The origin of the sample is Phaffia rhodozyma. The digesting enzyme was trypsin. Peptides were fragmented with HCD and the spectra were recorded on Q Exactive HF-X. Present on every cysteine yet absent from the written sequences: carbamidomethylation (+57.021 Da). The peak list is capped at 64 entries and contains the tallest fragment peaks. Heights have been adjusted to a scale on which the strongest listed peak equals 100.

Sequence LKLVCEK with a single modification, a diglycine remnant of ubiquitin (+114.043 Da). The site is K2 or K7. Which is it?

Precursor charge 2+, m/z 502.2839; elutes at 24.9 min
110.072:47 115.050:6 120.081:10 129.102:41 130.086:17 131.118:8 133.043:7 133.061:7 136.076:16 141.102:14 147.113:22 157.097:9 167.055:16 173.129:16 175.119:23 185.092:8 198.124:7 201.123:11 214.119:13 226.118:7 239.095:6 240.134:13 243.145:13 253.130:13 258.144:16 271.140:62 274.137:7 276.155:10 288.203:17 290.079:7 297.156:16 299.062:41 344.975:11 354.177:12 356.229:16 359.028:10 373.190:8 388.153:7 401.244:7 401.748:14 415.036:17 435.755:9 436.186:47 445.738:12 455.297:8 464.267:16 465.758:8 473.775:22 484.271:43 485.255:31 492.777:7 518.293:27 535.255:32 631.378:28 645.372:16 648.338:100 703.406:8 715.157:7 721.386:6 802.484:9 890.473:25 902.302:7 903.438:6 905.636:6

Modified at K2: LK(+114.04)LVCEK. A fit to y(3) at 436.186, y(4) at 535.255 and y(5) at 648.338 is obtained with K2 and not with K7.

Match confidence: 99%
What each peak is: 129.102 -> y(1)-H2O; 130.086 -> y(1)-NH3; 133.043 -> immonium C(cam); 147.113 -> y(1); 258.144 -> y(2)-H2O; 276.155 -> y(2); 356.229 -> b(2); 373.190 -> internal-LVC; 436.186 -> y(3); 445.738 -> y(6) 2+; 455.297 -> internal-K(+114.04)LV; 535.255 -> y(4); 648.338 -> y(5); 890.473 -> y(6)